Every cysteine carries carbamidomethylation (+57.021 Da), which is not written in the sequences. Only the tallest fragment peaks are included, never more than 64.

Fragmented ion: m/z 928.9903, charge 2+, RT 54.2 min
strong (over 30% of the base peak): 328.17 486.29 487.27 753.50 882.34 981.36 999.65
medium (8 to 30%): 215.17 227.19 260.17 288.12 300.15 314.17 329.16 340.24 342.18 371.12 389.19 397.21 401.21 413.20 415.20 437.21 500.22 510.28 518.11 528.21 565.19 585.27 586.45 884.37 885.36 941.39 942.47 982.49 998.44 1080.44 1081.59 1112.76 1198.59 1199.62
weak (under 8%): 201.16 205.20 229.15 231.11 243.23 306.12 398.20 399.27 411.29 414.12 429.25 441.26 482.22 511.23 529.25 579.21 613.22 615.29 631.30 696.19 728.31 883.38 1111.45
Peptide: VDIISMSLGGPSDVPELK (98%)
Modified residues: none
Precursor error: +3.2 ppm
Explained intensity: 43%
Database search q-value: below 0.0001
Source protein: Major intracellular serine protease (isp, P11018)
Taxon: Bacillus subtilis
Measured neutral mass: 1855.966 Da
Order not shown by the fragments: V1-D2, P11-D13, L17-K18
Matched peaks:
215.17	b2
243.23	y2-NH3
260.17	y2
300.15	a3
328.17	b3
371.12	y3-H2O
389.19	y3
413.20	a4
441.26	b4
486.29	y4
487.27	y4 13C
500.22	a5
510.28	b5-H2O
528.21	b5
585.27	y5
631.30	a6
728.31	b7-H2O
884.37	y8
941.39	y9
998.44	y10
1111.45	y11
1198.59	y12

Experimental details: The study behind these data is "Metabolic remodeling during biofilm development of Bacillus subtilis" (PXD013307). The biological source of the sample is Bacillus subtilis subsp. subtilis NCIB 3610 = ATCC 6051 = DSM 10. Recorded for this sample: strain: NCIB 3610; material: pellicle biofilm cells; time: 28 h. Protease used: trypsin. Dissociation method: HCD. Expect fragment mass errors of up to 0.5 m/z.